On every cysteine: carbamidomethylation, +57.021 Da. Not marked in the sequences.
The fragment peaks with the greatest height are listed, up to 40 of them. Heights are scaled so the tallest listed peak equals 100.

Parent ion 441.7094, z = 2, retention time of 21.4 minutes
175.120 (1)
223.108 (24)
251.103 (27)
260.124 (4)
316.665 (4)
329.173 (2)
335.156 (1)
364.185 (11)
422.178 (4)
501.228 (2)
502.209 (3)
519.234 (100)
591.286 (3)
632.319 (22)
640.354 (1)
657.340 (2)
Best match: SYIPSCR
Estimated confidence: 99%
Formula: C37H59N11O12S
Calculated mass: 881.4065 Da
Precursor error: -2.6 ppm
Explained intensity: 96%
Cleavages seen: 5 of 6
Stretches of unproven order: S1-Y2
Peak assignments: 519.234 y(4)+, 251.103 b(2)+, 223.108 a(2)+, 632.319 y(5)+, 364.185 b(3)+, 260.124 y(4)++, 316.665 y(5)++, 422.178 y(3)+, 502.209 y(4)-NH3+, 501.228 y(4)-H2O+, 175.120 y(1)+, 335.156 y(2)+

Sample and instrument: Proteins were proteolysed with trypsin.